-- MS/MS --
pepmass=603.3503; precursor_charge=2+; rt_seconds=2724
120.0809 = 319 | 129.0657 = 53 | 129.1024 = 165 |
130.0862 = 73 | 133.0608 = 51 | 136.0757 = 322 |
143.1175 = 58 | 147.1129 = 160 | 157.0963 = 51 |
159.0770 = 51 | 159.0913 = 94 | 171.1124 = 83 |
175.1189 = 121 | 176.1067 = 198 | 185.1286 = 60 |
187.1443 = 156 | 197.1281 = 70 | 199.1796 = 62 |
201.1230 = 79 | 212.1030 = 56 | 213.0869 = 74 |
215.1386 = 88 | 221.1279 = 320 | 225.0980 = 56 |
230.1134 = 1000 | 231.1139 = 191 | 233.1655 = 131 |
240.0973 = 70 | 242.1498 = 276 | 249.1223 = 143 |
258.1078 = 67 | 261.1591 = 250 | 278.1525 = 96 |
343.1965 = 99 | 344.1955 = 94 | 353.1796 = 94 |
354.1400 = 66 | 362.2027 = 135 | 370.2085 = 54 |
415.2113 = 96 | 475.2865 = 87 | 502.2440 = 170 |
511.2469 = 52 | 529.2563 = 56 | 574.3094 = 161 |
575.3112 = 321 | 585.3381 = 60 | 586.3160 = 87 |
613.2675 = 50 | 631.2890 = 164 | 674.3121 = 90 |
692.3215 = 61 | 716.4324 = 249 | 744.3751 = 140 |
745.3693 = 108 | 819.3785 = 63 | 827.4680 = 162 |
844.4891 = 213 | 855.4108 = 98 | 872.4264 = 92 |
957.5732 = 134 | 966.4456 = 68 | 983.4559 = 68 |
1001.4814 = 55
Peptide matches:
1) FTIQLQLSQK (0.99)
Modifications: none; Precursor mass error: +3.7 ppm; Bond coverage: 6 of 9; Protein match: Centrosomal protein of 170 kDa (CEP170, Q5SW79); Location: 115-124; Organism: Homo sapiens
What each peak is:
m/z 147.1129: y1
m/z 475.2865: y4
m/z 716.4324: y6
m/z 957.5732: y8
m/z 249.1223: b2
m/z 362.2027: b3
m/z 844.4891: b7
m/z 129.1024: y1-H2O
m/z 130.0862: y1-NH3
m/z 231.1139: b2-H2O
m/z 344.1955: b3-H2O
m/z 585.3381: b5-H2O
m/z 586.3160: b5-NH3
m/z 827.4680: b7-NH3
m/z 221.1279: a2
m/z 343.1965: internal TIQ
m/z 370.2085: internal QLQ
m/z 120.0809: Imm-F

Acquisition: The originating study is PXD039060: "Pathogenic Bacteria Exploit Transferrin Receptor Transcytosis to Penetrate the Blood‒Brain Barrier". The origin of the sample is Homo sapiens. The proteins had been digested by trypsin. Fragmentation: HCD; instrument: Q Exactive HF.